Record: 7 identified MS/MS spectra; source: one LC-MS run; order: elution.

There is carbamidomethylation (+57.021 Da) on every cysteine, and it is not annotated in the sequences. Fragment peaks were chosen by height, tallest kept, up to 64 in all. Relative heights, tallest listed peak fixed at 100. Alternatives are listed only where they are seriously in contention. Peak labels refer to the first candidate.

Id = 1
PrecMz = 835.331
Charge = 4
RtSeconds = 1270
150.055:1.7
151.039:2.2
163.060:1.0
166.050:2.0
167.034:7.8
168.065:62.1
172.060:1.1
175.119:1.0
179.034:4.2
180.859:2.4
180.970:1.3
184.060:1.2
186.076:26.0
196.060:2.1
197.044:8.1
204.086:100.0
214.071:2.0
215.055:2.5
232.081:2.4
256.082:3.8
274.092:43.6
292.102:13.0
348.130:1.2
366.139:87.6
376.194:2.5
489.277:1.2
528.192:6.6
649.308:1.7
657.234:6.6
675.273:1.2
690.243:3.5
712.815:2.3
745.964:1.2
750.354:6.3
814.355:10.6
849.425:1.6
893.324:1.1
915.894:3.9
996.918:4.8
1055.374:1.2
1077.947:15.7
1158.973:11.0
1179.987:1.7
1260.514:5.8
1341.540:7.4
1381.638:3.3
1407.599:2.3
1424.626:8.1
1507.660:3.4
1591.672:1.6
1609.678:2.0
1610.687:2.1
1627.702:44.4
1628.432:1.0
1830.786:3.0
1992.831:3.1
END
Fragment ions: y1 at 175.119, y3 at 376.194, y4 at 489.277, y5 at 649.308, y6 at 750.354, y7 at 849.425, b7 at 675.273, oxonium HexNAc-2H2O at 168.065, oxonium HexNAc-H2O at 186.076, oxonium HexNAc at 204.086, oxonium NeuAc-H2O at 274.092, oxonium NeuAc at 292.102, oxonium HexHexNAc at 366.139, oxonium Hex2HexNAc at 528.192, oxonium HexHexNAcNeuAc at 657.234, Y0(2+) at 712.815, Y1(2+) at 814.355, Y2(2+) at 915.894, Y3(2+) at 996.918, Y4(2+) at 1077.947, Y5(2+) at 1158.973, Y0 at 1424.626, Y1 at 1627.702, Y2 at 1830.786, Y3 at 1992.831
Likeliest peptide: MDGASN[Glycan:HexNAc4Hex5NeuAc1]VTCINSR, probability 90%
Modified residues: an N-glycan of composition HexNAc4Hex5NeuAc1 on N6 | Monoisotopic mass: 3337.2954 Da | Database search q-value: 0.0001 | Measured neutral mass: 3337.295 Da

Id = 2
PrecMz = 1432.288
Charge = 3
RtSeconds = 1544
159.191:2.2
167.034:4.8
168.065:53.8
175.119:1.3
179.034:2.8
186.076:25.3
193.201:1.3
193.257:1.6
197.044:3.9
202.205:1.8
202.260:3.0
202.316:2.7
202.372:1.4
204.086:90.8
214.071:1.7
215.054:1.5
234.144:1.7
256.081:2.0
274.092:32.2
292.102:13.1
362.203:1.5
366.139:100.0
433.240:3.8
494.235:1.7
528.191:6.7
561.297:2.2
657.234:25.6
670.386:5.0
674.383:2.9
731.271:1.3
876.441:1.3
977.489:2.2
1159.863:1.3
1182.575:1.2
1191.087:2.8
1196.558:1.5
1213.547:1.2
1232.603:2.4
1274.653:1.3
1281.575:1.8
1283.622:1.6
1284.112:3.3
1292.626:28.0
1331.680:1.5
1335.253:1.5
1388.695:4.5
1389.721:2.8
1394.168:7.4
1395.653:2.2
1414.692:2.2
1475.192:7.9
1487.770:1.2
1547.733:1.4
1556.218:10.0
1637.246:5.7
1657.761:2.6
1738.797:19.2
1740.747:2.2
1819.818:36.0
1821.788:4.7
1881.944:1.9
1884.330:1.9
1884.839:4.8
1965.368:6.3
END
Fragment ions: y2 at 234.144, y3 at 362.203, y4 at 433.240, y5 at 561.297, y6 at 674.383, y8 at 876.441, y9 at 977.489, y12 at 1274.653, y13 at 1331.680, y14 at 1388.695, y15 at 1487.770, y18 at 1881.944, oxonium HexNAc-2H2O at 168.065, oxonium HexNAc-H2O at 186.076, oxonium HexNAc at 204.086, oxonium NeuAc-H2O at 274.092, oxonium NeuAc at 292.102, oxonium HexHexNAc at 366.139, oxonium Hex2HexNAc at 528.191, oxonium HexHexNAcNeuAc at 657.234, Y0(2+) at 1191.087, Y1(2+) at 1292.626, Y2(2+) at 1394.168, Y3(2+) at 1475.192, Y4(2+) at 1556.218, Y5(2+) at 1637.246, int. VHEQ at 494.235
Likeliest peptide: NN[Glycan:HexNAc4Hex5NeuAc1]ATVHEQVGGPSLTSDLQAQSK, probability 90%
Modified residues: an N-glycan of composition HexNAc4Hex5NeuAc1 on N2 | Monoisotopic mass: 4293.8389 Da | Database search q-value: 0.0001 | Measured neutral mass: 4293.842 Da

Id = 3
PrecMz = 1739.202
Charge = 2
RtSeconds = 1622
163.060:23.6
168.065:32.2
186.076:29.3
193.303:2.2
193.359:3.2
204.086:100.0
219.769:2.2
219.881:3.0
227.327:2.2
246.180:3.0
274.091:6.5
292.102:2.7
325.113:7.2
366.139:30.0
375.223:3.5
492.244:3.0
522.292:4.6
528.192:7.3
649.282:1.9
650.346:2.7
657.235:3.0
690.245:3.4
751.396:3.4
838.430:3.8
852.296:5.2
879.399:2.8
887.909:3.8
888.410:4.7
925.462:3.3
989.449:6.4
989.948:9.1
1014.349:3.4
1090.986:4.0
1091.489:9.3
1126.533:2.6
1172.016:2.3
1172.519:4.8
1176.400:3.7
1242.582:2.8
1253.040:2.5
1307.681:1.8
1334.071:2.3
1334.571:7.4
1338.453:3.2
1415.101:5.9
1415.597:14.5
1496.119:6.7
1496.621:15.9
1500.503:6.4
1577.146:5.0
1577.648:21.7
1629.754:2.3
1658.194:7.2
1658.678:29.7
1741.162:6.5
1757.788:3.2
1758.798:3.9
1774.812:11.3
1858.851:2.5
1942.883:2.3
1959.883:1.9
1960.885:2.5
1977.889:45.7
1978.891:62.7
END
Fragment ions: y2 at 246.180, y3 at 375.223, y4 at 522.292, y5 at 650.346, y6 at 751.396, y7 at 838.430, y8 at 925.462, y10 at 1126.533, b6 at 649.282, oxonium HexNAc-2H2O at 168.065, oxonium HexNAc-H2O at 186.076, oxonium HexNAc at 204.086, oxonium HexHexNAc at 366.139, oxonium Hex2HexNAc at 528.192, Y0(2+) at 887.909, Y1(2+) at 989.449, Y2(2+) at 1090.986, Y3(2+) at 1172.016, Y4(2+) at 1253.040, Y5(2+) at 1334.071, Y0 at 1774.812, Y1 at 1977.889, Y0(2+) M+1 at 888.410, Y1(2+) M+1 at 989.948, Y2(2+) M+1 at 1091.489, Y3(2+) M+1 at 1172.519, Y1 M+1 at 1978.891
Likeliest peptide: FSDGLESNSSTQFEVK plus an N-glycan near 1703 Da; its composition is open, probability 90%
Measured neutral mass: 3476.389 Da

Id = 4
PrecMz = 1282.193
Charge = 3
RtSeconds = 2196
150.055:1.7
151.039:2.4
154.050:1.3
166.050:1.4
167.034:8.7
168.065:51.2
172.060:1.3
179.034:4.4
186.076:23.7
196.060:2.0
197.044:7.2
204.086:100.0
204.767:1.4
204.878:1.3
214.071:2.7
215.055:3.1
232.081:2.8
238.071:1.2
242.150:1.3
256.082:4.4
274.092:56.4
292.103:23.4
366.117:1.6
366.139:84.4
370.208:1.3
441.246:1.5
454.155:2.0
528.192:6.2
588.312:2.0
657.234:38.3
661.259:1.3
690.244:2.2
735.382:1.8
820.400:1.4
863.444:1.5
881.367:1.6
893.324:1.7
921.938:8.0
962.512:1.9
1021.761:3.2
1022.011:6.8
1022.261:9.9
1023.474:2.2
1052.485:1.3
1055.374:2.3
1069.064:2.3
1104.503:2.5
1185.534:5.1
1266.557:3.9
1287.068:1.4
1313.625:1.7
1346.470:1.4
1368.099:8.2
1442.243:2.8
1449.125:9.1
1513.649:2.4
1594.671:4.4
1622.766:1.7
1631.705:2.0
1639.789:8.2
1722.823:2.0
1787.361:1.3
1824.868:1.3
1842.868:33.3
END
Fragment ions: y8 at 1052.485, b3 at 242.150, b4 at 370.208, b5 at 441.246, b6 at 588.312, b7 at 735.382, b8 at 863.444, b9 at 962.512, y5-NH3 at 661.259, oxonium HexNAc-2H2O at 168.065, oxonium HexNAc-H2O at 186.076, oxonium HexNAc at 204.086, oxonium NeuAc-H2O at 274.092, oxonium NeuAc at 292.103, oxonium HexHexNAc at 366.139, oxonium Hex2HexNAc at 528.192, oxonium HexHexNAcNeuAc at 657.234, Y0(2+) at 820.400, Y1(2+) at 921.938, Y2(2+) at 1023.474, Y3(2+) at 1104.503, Y4(2+) at 1185.534, Y5(2+) at 1266.557, Y0 at 1639.789, Y1 at 1842.868
Likeliest peptide: AGLQAFFQVQECN[Glycan:HexNAc4Hex5NeuAc2]K, probability 90%
Modified residues: an N-glycan of composition HexNAc4Hex5NeuAc2 on N13 | Monoisotopic mass: 3843.5549 Da | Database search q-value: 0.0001 | Measured neutral mass: 3843.557 Da

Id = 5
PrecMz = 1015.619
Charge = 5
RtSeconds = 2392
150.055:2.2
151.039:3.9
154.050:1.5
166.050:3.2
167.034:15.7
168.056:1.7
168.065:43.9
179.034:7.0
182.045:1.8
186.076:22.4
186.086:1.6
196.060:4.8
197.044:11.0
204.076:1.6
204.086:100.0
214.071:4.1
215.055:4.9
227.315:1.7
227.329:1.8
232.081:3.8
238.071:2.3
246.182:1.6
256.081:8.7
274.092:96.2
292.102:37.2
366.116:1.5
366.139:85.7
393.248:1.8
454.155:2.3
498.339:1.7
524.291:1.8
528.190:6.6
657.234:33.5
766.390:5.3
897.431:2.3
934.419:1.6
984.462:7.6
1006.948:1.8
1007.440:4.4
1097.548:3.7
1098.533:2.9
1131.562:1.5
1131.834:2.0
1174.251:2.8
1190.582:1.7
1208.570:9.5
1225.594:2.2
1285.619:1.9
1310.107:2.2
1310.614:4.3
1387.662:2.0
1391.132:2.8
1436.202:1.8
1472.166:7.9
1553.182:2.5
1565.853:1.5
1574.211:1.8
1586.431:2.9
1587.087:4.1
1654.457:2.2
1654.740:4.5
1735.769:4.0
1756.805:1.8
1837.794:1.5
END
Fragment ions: y2 at 246.182, y3 at 393.248, y4 at 524.291, y7 at 766.390, y8 at 897.431, y9 at 984.462, y10 at 1097.548, y11 at 1225.594, y16 at 1756.805, y11-NH3 at 1208.570, y17-NH3(2+) at 934.419, oxonium HexNAc-2H2O at 168.065, oxonium HexNAc-H2O at 186.076, oxonium HexNAc at 204.086, oxonium NeuAc-H2O at 274.092, oxonium NeuAc at 292.102, oxonium HexHexNAc at 366.139, oxonium Hex2HexNAc at 528.190, oxonium HexHexNAcNeuAc at 657.234, Y2(2+) at 1310.107, Y3(2+) at 1391.132, Y4(2+) at 1472.166, Y5(2+) at 1553.182, int. NA at 186.086, Y2(2+) M+1 at 1310.614
Likeliest peptide: TLN[Glycan:HexNAc5Hex6NeuAc3]QSSDELQLSMGNAMFVK, probability 90%
Modified residues: an N-glycan of composition HexNAc5Hex6NeuAc3 on N3 | Monoisotopic mass: 5073.0505 Da | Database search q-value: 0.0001 | Measured neutral mass: 5073.059 Da

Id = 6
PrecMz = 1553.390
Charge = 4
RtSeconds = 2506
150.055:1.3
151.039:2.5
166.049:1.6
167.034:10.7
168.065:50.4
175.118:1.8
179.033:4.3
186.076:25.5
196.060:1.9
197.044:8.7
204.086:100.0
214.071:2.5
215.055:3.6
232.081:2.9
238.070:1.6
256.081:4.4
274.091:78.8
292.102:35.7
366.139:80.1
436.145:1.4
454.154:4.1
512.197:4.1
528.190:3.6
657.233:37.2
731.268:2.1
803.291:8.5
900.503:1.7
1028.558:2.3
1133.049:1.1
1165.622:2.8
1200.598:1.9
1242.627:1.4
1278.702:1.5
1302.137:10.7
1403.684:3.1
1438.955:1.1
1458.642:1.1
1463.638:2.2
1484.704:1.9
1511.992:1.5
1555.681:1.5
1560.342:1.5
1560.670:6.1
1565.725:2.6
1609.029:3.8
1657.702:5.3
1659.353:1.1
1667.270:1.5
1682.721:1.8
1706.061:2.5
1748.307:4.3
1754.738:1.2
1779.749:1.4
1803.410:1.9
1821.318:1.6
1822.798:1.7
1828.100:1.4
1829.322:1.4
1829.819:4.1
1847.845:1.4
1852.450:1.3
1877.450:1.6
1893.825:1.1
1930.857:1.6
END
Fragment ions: y1 at 175.118, y7 at 900.503, y8 at 1028.558, y9 at 1165.622, y10 at 1278.702, oxonium HexNAc-2H2O at 168.065, oxonium HexNAc-H2O at 186.076, oxonium HexNAc at 204.086, oxonium NeuAc-H2O at 274.091, oxonium NeuAc at 292.102, oxonium HexHexNAc at 366.139, oxonium HexHexNAcFuc at 512.197, oxonium Hex2HexNAc at 528.190, oxonium HexHexNAcNeuAc at 657.233, Y0(2+) at 1200.598, Y1(2+) at 1302.137, Y2(2+) at 1403.684, Y3(2+) at 1484.704, Y4(2+) at 1565.725
Likeliest peptide: FNLTETSEAEIHQSFQHLLR, glycosylated (about 3809 Da of glycan, composition uncertain), taking the precursor as the M+1 isotope peak, probability 90%
Measured neutral mass: 6209.531 Da

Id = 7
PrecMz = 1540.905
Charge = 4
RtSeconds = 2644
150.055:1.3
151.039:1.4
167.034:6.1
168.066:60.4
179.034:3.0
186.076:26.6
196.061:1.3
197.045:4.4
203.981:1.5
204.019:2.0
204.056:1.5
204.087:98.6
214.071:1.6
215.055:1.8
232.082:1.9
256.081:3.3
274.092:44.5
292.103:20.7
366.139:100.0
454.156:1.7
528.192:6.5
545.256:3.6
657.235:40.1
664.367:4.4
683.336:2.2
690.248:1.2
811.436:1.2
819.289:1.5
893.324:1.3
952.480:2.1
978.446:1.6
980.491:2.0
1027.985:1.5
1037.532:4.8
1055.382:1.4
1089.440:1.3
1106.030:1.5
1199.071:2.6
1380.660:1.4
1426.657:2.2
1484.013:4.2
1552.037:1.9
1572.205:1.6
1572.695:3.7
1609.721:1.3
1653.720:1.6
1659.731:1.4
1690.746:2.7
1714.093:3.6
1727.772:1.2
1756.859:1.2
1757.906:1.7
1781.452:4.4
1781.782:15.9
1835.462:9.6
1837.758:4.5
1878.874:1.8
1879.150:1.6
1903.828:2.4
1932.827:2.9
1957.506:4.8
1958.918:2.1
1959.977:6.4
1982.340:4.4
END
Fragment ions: y6 at 664.367, y7 at 811.436, y9 at 1037.532, y17(2+) at 978.446, y18(2+) at 1027.985, y20(2+) at 1106.030, y21(2+) at 1199.071, y24(2+) at 1380.660, b8 at 683.336, b11 at 1089.440, oxonium HexNAc-2H2O at 168.066, oxonium HexNAc-H2O at 186.076, oxonium HexNAc at 204.087, oxonium NeuAc-H2O at 274.092, oxonium NeuAc at 292.103, oxonium HexHexNAc at 366.139, oxonium Hex2HexNAc at 528.192, oxonium HexHexNAcNeuAc at 657.235, Y1(3+) at 1484.013, Y4(3+) at 1659.731
Likeliest peptide: GDSGGPLVCMDANN[Glycan:HexNAc4Hex5NeuAc1]VTYVWGVVSWGENCGKPEFPGVYTK, probability 90%
Modified residues: an N-glycan of composition HexNAc4Hex5NeuAc1 on N14 | Monoisotopic mass: 6159.6005 Da | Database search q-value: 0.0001 | Measured neutral mass: 6159.591 Da

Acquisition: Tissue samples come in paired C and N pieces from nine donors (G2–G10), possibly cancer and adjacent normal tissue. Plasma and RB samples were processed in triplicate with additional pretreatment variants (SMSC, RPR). Experimental condition: material: plasma. The protease here was trypsin. Fragmentation | HCD.